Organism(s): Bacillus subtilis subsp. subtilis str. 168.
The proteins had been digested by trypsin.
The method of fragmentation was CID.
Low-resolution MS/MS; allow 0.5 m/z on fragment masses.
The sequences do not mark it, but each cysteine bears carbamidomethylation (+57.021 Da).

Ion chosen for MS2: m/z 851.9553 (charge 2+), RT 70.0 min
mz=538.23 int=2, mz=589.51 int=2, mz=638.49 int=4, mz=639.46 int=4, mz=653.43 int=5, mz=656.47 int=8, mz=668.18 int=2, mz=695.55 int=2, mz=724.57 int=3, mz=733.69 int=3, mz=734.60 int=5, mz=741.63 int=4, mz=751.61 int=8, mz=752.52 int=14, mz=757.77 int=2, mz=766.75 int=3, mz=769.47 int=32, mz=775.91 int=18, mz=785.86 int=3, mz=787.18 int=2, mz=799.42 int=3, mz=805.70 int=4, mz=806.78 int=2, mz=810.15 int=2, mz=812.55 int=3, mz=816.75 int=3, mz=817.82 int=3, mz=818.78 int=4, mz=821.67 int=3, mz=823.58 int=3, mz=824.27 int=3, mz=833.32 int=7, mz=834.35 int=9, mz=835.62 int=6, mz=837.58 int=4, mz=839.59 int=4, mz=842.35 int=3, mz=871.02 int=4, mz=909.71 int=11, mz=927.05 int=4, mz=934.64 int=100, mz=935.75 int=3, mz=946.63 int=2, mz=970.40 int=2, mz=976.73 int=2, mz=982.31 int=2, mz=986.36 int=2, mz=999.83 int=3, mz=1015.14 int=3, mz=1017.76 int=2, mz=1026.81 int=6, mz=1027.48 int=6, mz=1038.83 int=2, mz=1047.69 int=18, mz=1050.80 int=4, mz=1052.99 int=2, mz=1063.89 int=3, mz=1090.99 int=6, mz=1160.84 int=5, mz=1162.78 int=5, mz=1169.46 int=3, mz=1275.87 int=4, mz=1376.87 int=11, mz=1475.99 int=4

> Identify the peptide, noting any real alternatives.
#1 NIVTDLLPALDSFER (confidence 0.99)

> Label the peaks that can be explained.
- 639.46: b6-NH3
- 653.43: y5
- 656.47: b6
- 741.63: a7
- 751.61: b7-H2O
- 752.52: b7-NH3
- 769.47: b7
- 837.58: y7
- 909.71: a9
- 934.64: y8
- 935.75: y8 iso1
- 1047.69: y9
- 1050.80: b10
- 1160.84: y10
- 1275.87: y11
- 1376.87: y12
- 1475.99: y13

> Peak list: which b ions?
b6, b7 and b10.

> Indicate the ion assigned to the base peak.
What appears at m/z 934.64 is y8, namely the last 8 residues (PALDSFER), charge 1+.

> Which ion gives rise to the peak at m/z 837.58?
The ion at m/z 837.58 is y7, corresponding to the last 7 residues (ALDSFER), charge 1+.

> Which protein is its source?
Protein GrpE (grpE, P15874), residues 84 to 98.